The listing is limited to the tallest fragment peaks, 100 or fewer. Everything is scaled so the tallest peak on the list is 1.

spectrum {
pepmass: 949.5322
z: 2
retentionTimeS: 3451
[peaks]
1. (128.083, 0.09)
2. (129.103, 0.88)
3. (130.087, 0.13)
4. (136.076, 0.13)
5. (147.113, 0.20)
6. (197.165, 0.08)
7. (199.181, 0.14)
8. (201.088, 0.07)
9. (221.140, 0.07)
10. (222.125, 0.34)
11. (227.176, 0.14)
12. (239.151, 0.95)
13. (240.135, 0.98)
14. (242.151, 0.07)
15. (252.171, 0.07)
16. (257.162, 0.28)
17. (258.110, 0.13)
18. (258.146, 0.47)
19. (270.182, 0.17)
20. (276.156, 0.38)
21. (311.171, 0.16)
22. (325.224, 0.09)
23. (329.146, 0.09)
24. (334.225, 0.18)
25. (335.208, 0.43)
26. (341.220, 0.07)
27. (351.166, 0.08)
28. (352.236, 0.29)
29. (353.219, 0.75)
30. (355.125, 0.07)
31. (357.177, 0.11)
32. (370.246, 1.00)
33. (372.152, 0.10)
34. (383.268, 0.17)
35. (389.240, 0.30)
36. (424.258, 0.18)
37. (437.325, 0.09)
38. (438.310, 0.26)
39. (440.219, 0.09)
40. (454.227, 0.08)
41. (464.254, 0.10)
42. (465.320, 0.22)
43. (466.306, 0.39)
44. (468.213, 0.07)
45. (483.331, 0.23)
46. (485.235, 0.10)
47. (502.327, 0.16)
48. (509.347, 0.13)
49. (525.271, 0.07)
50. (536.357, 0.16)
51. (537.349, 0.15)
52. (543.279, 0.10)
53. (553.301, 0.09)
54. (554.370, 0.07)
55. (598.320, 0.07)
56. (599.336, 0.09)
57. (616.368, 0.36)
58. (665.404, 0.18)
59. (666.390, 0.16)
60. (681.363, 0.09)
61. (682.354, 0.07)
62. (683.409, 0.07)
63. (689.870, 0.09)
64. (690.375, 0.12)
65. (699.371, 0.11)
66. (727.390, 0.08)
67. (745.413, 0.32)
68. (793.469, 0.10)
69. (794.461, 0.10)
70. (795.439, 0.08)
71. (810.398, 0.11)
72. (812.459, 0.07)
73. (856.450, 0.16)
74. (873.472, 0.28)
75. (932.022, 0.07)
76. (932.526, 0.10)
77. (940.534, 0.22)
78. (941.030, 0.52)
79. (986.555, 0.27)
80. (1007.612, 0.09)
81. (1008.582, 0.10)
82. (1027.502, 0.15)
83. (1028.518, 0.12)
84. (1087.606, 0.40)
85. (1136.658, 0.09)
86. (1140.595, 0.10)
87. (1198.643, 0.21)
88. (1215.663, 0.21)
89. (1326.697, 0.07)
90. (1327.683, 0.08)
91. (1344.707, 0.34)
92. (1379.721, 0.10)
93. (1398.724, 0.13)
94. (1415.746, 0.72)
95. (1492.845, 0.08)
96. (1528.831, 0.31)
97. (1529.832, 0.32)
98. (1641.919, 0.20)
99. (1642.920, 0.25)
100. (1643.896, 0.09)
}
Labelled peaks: 147.113: y1, 276.156: y2, 389.240: y3, 502.327: y4, 616.368: y5, 745.413: y6, 873.472: y7, 986.555: y8, 1087.606: y9, 1215.663: y10, 1344.707: y11, 1415.746: y12, 1528.831: y13, 1641.919: y14, 257.162: b2, 370.246: b3, 483.331: b4, 554.370: b5, 683.409: b6, 129.103: y1-H2O, 130.087: y1-NH3, 258.146: y2-H2O, 856.450: y7-NH3, 1198.643: y10-NH3, 1326.697: y11-H2O, 1327.683: y11-NH3, 1398.724: y12-NH3, 699.371: y12-H2O^2, 812.459: y14-H2O^2, 239.151: b2-H2O, 240.135: b2-NH3, 352.236: b3-H2O, 353.219: b3-NH3, 465.320: b4-H2O, 466.306: b4-NH3, 536.357: b5-H2O, 665.404: b6-H2O, 666.390: b6-NH3, 1008.582: b9-NH3, 1379.721: b12-NH3, 689.870: b12-H2O^2, 940.534: precursor-H2O^2, 941.030: precursor-NH3^2, 199.181: internal LI-CO, 201.088: internal AE, 227.176: internal LI, 242.151: internal LQ, 258.110: internal EQ, 329.146: internal AEQ, 341.220: internal NLI, 357.177: internal ENL, 372.152: internal QEN, 485.235: internal LQEN, 690.375: b12-H2O^2 isotope, 1529.832: y13 isotope, 1642.920: y14 isotope
What it could be:
1. QKLIAEQTLQENLIEK (confident)
Monoisotopic mass: 1897.0520 Da
Precursor mass error: -1.2 ppm
Explained intensity: 74%
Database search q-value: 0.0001
Source protein: Telomere-associated protein RIF1 (RIF1, Q5UIP0)
Residues: 1466-1481

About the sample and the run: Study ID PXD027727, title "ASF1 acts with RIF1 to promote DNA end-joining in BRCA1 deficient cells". The sample originates from Homo sapiens. Conditions of this sample: strain: HEK293T; material: cells; genotype: SFB tag knock-in at endogenous RIF1 N-terminus; treatment: bait: SFB-RIF1; extract: chromatin fraction, tandem affinity purification. Peptides were produced with trypsin as the protease. Acquired on Q Exactive HF with HCD.